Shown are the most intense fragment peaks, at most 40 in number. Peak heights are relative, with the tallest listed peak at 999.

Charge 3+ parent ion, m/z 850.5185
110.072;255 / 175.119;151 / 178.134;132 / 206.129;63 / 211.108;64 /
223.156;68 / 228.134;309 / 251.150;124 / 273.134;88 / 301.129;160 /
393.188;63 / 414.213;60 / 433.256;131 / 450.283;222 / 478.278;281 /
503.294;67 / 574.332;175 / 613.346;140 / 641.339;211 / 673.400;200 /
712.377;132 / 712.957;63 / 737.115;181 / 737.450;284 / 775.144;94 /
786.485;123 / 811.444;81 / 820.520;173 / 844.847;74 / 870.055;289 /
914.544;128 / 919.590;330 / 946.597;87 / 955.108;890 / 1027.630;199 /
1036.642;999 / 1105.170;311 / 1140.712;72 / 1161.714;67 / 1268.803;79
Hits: {"LNLHYAVVSKRKILQLVATGAVR": "almost certain, 99%"}
Modified residues: none | Formula: C116H201N35O29 | Calculated mass: 2548.5329 Da | Backbone bonds with an ion: 17 of 22 | Protein: Glutamine--tRNA ligase (QARS1, P47897) | Location: 487-509 | Taxon: Homo sapiens | Residues whose order the peaks leave open: L1-N2, S9-K10, T19-V22
Peak identities:
110.072;255 H immonium / 175.119;151 y1+ / 178.134;132 unknown / 206.129;63 unknown / 211.108;64 b2-NH3+ /
223.156;68 int(LH-CO) / 228.134;309 b2+ / 251.150;124 int(LH) / 273.134;88 int(HY-CO) / 301.129;160 int(HY) /
393.188;63 unknown / 414.213;60 int(LHY) / 433.256;131 unknown / 450.283;222 a4+ / 478.278;281 b4+ /
503.294;67 y5+ / 574.332;175 y6+ / 613.346;140 a5+ / 641.339;211 b5+ / 673.400;200 y7+ /
712.377;132 b6+ / 712.957;63 y13++ / 737.115;181 y20+++ / 737.450;284 y20+++ 13C / 775.144;94 unknown /
786.485;123 y8+ / 811.444;81 b7+ / 820.520;173 y15++ / 844.847;74 precursor-NH3+++ / 870.055;289 y16++ /
914.544;128 y9+ / 919.590;330 y17++ / 946.597;87 y18-NH3++ / 955.108;890 y18++ / 1027.630;199 y10+ /
1036.642;999 y19++ / 1105.170;311 y20++ / 1140.712;72 y11+ / 1161.714;67 y21++ / 1268.803;79 y12+

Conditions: The sample comes from Homo sapiens. Protein cleavage by trypsin. Fragmentation = HCD.